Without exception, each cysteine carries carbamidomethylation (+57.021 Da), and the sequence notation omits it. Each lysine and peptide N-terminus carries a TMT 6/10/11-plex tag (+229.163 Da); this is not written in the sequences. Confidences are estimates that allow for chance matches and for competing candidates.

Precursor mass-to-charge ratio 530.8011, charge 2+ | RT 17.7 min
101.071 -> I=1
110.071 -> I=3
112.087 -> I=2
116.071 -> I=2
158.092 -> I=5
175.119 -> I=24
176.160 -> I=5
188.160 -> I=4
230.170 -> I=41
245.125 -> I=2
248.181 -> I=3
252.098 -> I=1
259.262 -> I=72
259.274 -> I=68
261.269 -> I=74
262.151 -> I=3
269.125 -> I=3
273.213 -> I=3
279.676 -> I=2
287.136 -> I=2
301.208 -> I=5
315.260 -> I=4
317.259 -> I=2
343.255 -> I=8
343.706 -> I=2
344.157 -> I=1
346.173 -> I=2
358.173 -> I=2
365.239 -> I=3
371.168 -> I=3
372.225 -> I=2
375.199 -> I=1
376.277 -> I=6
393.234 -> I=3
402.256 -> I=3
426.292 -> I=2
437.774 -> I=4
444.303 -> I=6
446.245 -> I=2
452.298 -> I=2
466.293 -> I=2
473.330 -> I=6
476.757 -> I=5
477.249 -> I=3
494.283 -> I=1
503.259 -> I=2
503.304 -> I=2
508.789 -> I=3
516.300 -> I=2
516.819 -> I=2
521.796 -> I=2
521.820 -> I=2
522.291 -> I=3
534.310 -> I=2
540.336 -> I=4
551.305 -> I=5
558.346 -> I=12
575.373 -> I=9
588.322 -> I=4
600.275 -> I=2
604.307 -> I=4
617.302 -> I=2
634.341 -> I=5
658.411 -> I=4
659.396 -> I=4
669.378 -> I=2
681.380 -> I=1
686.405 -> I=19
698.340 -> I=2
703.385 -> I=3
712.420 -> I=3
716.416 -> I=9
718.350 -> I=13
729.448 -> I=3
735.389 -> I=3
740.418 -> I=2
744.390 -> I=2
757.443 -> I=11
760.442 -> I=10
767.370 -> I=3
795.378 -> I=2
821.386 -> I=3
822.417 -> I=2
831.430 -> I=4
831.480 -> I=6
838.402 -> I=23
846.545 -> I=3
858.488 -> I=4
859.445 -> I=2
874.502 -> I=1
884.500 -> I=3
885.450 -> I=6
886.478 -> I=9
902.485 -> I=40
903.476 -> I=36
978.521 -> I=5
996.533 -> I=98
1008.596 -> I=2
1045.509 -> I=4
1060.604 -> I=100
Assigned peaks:
* 175.119 = y1+ +R
* 375.199 = y3+ +AE
* 503.259 = y4+ +Q
* 617.302 = y5+ +N
* 718.350 = y6+ +T
* 343.255 = b1+ +L
* 444.303 = b2+ +T
* 558.346 = b3+ +N
* 686.405 = b4+ +Q
* 757.443 = b5+ +A
* 886.478 = b6+ +E
* 158.092 = y1-NH3+
* 287.136 = y2-NH3+
* 358.173 = y3-NH3+
* 600.275 = y5-NH3+
* 426.292 = b2-H2O+
* 540.336 = b3-H2O+
* 669.378 = b4-NH3+
* 740.418 = b5-NH3+
* 315.260 = a1+
* 658.411 = a4+
* 729.448 = a5+
* 858.488 = a6+
* 521.796 = parent-H2O++
* 522.291 = parent-NH3++
* 1060.604 = parent+
* 101.071 = Q immonium
* 112.087 = R-NH3 immonium
* 230.170 = tag ion
Possible peptides:
1. LTNQAER, fairly high
Modifications: only the fixed ones
Precursor error: +0.1 ppm
Intensity explained: 32%
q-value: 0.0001
Taxon: Bacillus subtilis
Measured neutral mass: 1059.588 Da
Order not shown by the fragments: none

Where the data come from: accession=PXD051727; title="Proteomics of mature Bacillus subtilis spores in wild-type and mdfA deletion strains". The material is from Bacillus subtilis PY79. Conditions of this sample: strain: PY79; material: mature spores; extract: high pH reversed-phase peptide fraction; fraction: 3. Digestion of the proteins employed trypsin. Spectrometer: Orbitrap Fusion.